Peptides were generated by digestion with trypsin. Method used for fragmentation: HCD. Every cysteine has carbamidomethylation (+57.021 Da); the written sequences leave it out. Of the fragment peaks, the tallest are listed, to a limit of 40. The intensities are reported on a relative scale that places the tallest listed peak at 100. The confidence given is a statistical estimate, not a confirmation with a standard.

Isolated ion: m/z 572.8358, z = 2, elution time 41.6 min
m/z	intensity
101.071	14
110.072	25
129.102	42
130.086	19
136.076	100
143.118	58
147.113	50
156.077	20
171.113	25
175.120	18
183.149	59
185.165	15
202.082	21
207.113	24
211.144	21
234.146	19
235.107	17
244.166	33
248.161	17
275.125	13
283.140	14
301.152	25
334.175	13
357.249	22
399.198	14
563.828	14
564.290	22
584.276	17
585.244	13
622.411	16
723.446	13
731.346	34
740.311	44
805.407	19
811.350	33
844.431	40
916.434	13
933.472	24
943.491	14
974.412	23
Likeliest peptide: RGVLPVTTSSK, probability 70%; or something else, probability 30%
Measured neutral mass: 1143.657 Da
Assigned peaks: 147.113 -> y1, 129.102 -> y1-H2O, 130.086 -> y1-NH3, 234.146 -> y2, 622.411 -> b6, 563.828 -> prec-H2O^2, 723.446 -> b7